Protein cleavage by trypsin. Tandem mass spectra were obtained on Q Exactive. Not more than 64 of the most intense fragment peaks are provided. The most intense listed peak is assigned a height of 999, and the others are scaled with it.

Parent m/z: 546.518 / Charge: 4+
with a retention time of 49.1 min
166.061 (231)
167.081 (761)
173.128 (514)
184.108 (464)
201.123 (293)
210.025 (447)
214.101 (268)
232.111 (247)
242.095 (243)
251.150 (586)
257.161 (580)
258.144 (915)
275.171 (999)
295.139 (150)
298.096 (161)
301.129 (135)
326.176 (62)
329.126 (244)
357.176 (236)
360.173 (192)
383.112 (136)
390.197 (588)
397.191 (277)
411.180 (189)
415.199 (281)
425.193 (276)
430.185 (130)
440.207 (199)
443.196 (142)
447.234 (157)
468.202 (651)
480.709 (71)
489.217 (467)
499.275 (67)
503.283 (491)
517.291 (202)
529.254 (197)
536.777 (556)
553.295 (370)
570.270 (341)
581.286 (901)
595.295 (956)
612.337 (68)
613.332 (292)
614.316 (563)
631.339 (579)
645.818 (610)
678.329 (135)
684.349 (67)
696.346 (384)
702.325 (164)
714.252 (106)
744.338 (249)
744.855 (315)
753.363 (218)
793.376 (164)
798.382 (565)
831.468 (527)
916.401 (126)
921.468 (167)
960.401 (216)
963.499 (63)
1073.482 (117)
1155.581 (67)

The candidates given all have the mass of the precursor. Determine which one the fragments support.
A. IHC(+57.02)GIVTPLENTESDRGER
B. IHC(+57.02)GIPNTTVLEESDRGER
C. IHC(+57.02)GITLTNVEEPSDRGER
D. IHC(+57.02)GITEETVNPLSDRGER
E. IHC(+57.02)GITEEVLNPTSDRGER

B, peptide IHC(+57.02)GIPNTTVLEESDRGER.

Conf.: 0.99
Fragment assignments: 251.150 [b2], 360.173 [y6^2], 411.180 [b3], 440.207 [a4], 468.202 [b4], 480.709 [y8-NH3^2], 489.217 [y8^2], 499.275 [y4-H2O], 517.291 [y4], 581.286 [b5], 595.295 [y10^2], 645.818 [y11^2], 678.329 [b6], 696.346 [y12^2], 702.325 [y6-NH3], 744.855 [y13-NH3^2], 753.363 [y13^2], 793.376 [y14-NH3^2], 960.401 [y8-NH3], 1073.482 [y9-NH3]